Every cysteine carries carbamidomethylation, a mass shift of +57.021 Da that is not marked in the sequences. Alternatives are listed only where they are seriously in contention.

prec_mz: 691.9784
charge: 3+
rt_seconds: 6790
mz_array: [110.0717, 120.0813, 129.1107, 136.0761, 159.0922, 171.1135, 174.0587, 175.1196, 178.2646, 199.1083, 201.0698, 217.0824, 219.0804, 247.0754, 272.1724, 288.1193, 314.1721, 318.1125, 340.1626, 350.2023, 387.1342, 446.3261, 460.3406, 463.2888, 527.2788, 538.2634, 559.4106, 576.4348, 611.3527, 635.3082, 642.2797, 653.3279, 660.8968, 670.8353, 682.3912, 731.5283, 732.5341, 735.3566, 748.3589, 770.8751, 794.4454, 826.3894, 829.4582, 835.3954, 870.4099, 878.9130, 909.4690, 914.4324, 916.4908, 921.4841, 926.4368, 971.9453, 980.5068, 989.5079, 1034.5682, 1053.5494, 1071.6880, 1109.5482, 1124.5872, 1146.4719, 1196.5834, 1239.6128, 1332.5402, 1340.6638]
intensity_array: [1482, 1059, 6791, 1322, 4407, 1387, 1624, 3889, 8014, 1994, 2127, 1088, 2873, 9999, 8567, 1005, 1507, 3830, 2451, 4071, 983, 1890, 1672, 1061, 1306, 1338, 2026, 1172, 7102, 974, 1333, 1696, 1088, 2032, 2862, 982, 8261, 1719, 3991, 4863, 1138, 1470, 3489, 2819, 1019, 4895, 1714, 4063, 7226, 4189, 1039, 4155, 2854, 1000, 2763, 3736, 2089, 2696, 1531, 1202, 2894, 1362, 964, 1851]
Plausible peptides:
1) MDASEAQ(deam)TDAHSFAPLEPR	0.99
Share of listed intensity explained: 51%
Backbone bonds with an ion: 16 of 18
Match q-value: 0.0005
Protein match: Catalase-peroxidase (katG, Q2JZT8)
Taxon: Rhizobium etli
Precursor neutral mass: 2072.913 Da
Peaks accounted for:
- 110.0717: imm H
- 120.0813: imm F
- 175.1196: y1
- 217.0824: internal-SE
- 219.0804: a2
- 247.0754: b2
- 272.1724: y2
- 288.1193: internal-ASE
- 318.1125: b3
- 387.1342: b4-H2O
- 527.2788: y9^2
- 611.3527: y5
- 670.8353: y12^2
- 682.3912: y6
- 735.3566: y13^2
- 770.8751: y14^2
- 826.3894: y15-H2O^2
- 829.4582: y7
- 835.3954: y15^2
- 878.9130: y16^2
- 914.4324: y17^2
- 916.4908: y8
- 971.9453: y18^2
- 1053.5494: y9
- 1124.5872: y10
- 1239.6128: y11
- 1340.6638: y12

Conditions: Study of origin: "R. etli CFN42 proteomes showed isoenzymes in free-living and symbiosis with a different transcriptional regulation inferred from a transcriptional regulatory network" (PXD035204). Sample species: Rhizobium etli CFN 42. Sample conditions: strain: CFN42; material: free-living cells; setting: free-living culture; time: 6 h growth; medium: minimal medium with ammonium chloride and succinate. The digestion used trypsin. These are HCD spectra acquired on LTQ.